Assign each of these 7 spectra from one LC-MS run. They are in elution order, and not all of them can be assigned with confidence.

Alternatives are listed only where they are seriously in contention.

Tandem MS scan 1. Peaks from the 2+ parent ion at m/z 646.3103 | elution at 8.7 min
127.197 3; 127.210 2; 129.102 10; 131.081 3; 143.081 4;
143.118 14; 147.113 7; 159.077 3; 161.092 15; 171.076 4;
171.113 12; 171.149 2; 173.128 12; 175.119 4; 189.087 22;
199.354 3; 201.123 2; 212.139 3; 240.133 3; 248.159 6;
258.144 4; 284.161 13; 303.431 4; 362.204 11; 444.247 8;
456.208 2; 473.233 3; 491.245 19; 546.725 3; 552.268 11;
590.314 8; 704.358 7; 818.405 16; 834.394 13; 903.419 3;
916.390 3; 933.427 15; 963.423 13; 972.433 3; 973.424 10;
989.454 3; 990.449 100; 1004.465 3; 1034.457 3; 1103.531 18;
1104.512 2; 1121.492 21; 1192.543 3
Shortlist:
  TSIGDNNVENTK (99%)
Theoretical neutral mass: 1290.6052 Da
Mass error: +0.7 ppm
Cleavage: one end was not made by the enzyme
Fragment assignments:
- 147.113: y1
- 248.159: y2
- 362.204: y3
- 491.245: y4
- 590.314: y5
- 704.358: y6
- 818.405: y7
- 933.427: y8
- 990.449: y9
- 1103.531: y10
- 552.268: y10++
- 189.087: b2
- 129.102: y1-H2O
- 473.233: y4-H2O
- 972.433: y9-H2O
- 973.424: y9-NH3
- 171.076: b2-H2O
- 284.161: b3-H2O
- 456.208: b5-H2O
- 161.092: a2
- 143.118: int IG-CO
- 171.113: int IG
- 173.128: int SI-CO
- 201.123: int SI
- 240.133: int SIG-H2O
- 258.144: int SIG

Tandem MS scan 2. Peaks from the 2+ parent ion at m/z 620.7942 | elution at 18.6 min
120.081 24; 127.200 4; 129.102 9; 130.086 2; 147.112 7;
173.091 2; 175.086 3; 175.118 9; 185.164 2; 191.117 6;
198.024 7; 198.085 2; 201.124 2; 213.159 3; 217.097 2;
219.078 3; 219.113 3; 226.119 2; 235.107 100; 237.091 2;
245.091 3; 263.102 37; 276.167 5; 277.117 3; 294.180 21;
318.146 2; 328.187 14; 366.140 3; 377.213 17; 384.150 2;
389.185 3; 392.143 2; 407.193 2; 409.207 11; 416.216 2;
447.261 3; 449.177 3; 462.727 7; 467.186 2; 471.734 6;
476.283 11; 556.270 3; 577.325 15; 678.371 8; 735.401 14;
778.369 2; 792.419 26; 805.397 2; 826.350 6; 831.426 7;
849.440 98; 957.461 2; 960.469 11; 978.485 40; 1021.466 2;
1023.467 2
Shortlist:
  DFEGGGTTVTTR (99%)
Theoretical neutral mass: 1239.5731 Da
Mass error: +0.6 ppm
Protein: Uncharacterized protein (AWC38_SpisGene1473, A0A2B4SXP7)
Organism: Stylophora pistillata
Cleavage: one end was not made by the enzyme
Fragment assignments:
- 175.118: y1
- 276.167: y2
- 377.213: y3
- 476.283: y4
- 577.325: y5
- 678.371: y6
- 735.401: y7
- 792.419: y8
- 849.440: y9
- 978.485: y10
- 263.102: b2
- 392.143: b3
- 831.426: y9-H2O
- 416.216: y9-H2O++
- 960.469: y10-H2O
- 245.091: b2-H2O
- 235.107: a2
- 201.124: int TV
- 277.117: int FE
- 120.081: imm(F)

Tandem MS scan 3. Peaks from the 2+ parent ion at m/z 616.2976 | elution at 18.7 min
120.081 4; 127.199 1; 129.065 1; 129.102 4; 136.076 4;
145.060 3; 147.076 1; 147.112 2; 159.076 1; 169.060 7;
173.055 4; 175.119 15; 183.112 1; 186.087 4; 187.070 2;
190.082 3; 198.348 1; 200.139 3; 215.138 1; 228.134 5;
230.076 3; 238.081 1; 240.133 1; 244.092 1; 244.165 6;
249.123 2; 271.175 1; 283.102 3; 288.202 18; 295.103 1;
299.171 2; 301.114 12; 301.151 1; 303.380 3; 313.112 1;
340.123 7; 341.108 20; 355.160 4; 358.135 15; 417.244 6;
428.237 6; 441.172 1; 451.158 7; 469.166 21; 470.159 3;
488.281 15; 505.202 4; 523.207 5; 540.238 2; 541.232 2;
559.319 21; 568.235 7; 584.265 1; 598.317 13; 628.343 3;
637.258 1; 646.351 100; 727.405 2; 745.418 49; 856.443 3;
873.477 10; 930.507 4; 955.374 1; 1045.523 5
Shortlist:
  EGN[+0.9840]GQVSAAELR (95%)
Theoretical neutral mass: 1230.5840 Da
Mass error: -2.8 ppm
Protein: Myosin-2 essential light chain (Mlc-c, A0A2B4SXG2)
Organism: Stylophora pistillata
Fragment assignments:
- 175.119: y1
- 288.202: y2
- 417.244: y3
- 488.281: y4
- 559.319: y5
- 646.351: y6
- 745.418: y7
- 873.477: y8
- 1045.523: y10
- 187.070: b2
- 271.175: y2-NH3
- 628.343: y6-H2O
- 727.405: y7-H2O
- 856.443: y8-NH3
- 428.237: y8-H2O++
- 169.060: b2-H2O
- 341.108: b4-H2O
- 469.166: b5-H2O
- 568.235: b6-H2O
- 159.076: a2
- 145.060: int GN[+0.9840]-CO
- 173.055: int GN[+0.9840]
- 186.087: int GQ
- 200.139: int QV-CO
- 228.134: int QV
- 230.076: int GN[+0.9840]G
- 301.114: int N[+0.9840]GQ
- 358.135: int GN[+0.9840]GQ

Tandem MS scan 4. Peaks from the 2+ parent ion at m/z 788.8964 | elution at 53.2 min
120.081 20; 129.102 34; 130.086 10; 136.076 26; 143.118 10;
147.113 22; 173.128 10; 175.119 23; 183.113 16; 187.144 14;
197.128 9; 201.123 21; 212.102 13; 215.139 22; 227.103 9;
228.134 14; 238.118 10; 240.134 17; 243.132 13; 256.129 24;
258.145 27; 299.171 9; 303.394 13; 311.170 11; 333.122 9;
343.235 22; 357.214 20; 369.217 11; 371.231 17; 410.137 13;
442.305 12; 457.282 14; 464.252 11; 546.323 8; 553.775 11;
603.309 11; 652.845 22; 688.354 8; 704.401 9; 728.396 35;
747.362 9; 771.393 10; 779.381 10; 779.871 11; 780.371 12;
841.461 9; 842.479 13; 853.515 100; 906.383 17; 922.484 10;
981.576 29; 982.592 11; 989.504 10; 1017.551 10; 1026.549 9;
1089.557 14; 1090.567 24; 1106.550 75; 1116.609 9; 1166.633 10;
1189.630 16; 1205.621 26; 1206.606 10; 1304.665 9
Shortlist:
  DFM[+15.9949]GQGAPPISQALK isolated at M+1 (85%)
  another sequence or form (15%)
Theoretical neutral mass: 1574.7763 Da
Fragment assignments:
- 147.113: y1
- 546.323: y5
- 853.515: y8
- 981.576: y10
- 410.137: b3
- 129.102: y1-H2O
- 130.086: y1-NH3
- 779.381: p-H2O++
- 779.871: p-NH3++
- 333.122: int M[+15.9949]GQ
- 120.081: imm(F)
- 780.371: p-NH3++ isotope

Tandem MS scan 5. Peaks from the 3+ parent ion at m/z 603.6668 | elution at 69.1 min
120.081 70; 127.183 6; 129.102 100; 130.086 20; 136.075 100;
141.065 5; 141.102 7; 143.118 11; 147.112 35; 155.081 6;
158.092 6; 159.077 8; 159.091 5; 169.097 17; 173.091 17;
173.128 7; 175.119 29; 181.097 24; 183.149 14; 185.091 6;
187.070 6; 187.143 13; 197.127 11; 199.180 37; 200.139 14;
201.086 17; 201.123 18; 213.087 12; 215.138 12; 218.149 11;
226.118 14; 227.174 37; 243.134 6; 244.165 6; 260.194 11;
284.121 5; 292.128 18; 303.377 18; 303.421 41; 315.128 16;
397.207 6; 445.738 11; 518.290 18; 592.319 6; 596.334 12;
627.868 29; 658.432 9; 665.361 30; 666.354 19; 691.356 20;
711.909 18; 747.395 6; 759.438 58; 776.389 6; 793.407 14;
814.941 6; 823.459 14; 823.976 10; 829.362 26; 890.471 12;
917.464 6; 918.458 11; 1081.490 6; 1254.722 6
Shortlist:
  AENAPAPDLEVAIKELK isolated at M+1 (85%)
  another sequence or form (15%)
Theoretical neutral mass: 1806.9727 Da
Fragment assignments:
- 147.112: y1
- 260.194: y2
- 1254.722: y11
- 627.868: y11++
- 711.909: y13++
- 201.086: b2
- 315.128: b3
- 129.102: y1-H2O
- 130.086: y1-NH3
- 173.091: a2

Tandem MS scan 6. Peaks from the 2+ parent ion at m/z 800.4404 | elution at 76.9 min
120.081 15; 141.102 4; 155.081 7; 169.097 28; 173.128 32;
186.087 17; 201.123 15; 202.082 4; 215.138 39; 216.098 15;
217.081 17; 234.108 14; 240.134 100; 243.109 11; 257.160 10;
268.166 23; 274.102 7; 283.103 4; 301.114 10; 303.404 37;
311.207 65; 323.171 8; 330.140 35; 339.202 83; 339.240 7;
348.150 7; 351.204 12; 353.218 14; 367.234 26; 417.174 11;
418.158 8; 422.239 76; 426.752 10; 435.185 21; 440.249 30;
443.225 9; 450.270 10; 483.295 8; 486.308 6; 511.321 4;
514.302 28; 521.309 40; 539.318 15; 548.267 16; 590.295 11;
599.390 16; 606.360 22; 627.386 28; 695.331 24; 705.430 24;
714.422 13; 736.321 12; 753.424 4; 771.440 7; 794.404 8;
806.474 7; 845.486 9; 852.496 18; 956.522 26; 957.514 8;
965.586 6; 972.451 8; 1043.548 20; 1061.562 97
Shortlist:
  TVPAAVPGIVFLSGGQS (99%)
Theoretical neutral mass: 1598.8668 Da
Mass error: -0.4 ppm
Protein: Fructose-bisphosphate aldolase (AWC38_SpisGene17510, A0A2B4RNP2)
Organism: Stylophora pistillata
Cleavage: one end was not made by the enzyme
Fragment assignments:
- 234.108: y2
- 348.150: y4
- 435.185: y5
- 548.267: y6
- 695.331: y7
- 794.404: y8
- 1061.562: y11
- 201.123: b2
- 440.249: b5
- 539.318: b6
- 806.474: b9
- 216.098: y2-H2O
- 217.081: y2-NH3
- 274.102: y3-NH3
- 330.140: y4-H2O
- 417.174: y5-H2O
- 418.158: y5-NH3
- 1043.548: y11-H2O
- 351.204: b4-H2O
- 422.239: b5-H2O
- 521.309: b6-H2O
- 173.128: a2
- 511.321: a6
- 141.102: int PA-CO
- 155.081: int PG
- 169.097: int PA
- 186.087: int GQ
- 202.082: int SGG
- 240.134: int PAA
- 243.109: int GGQ
- 268.166: int VPA
- 339.202: int VPAA
- 367.234: int VPGI
- 514.302: int PGIVF
- 627.386: int PGIVFL
- 120.081: imm(F)

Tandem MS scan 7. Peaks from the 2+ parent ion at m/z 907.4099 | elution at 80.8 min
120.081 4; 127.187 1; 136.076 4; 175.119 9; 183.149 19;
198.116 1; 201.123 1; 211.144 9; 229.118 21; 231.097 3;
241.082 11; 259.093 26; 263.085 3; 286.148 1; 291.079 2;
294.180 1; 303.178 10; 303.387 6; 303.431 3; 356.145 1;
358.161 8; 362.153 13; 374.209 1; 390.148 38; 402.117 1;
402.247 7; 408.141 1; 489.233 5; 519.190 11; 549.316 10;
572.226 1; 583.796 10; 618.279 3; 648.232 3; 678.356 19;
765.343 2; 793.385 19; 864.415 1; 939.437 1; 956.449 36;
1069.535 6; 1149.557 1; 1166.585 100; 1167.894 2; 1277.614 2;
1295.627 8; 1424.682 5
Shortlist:
  C[+39.9949]FVEEPIYDEFVQR (75%)
  another sequence or form (25%)
Fragment assignments:
- 175.119: y1
- 303.178: y2
- 402.247: y3
- 549.316: y4
- 678.356: y5
- 793.385: y6
- 956.449: y7
- 1069.535: y8
- 1166.585: y9
- 583.796: y9++
- 1295.627: y10
- 1424.682: y11
- 291.079: b2
- 390.148: b3
- 519.190: b4
- 648.232: b5
- 286.148: y2-NH3
- 1149.557: y9-NH3
- 1277.614: y10-H2O
- 263.085: a2
- 362.153: a3
- 183.149: int PI-CO
- 201.123: int VE-CO
- 211.144: int PI
- 229.118: int VE
- 231.097: int EE-CO
- 241.082: int EE-H2O
- 259.093: int EE
- 356.145: int EEP
- 358.161: int VEE
- 374.209: int PIY
- 408.141: int YDE
- 489.233: int PIYD
- 618.279: int PIYDE
- 765.343: int PIYDEF
- 120.081: imm(F)
- 136.076: imm(Y)

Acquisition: Digestion of the proteins employed trypsin. Peptides were fragmented with HCD.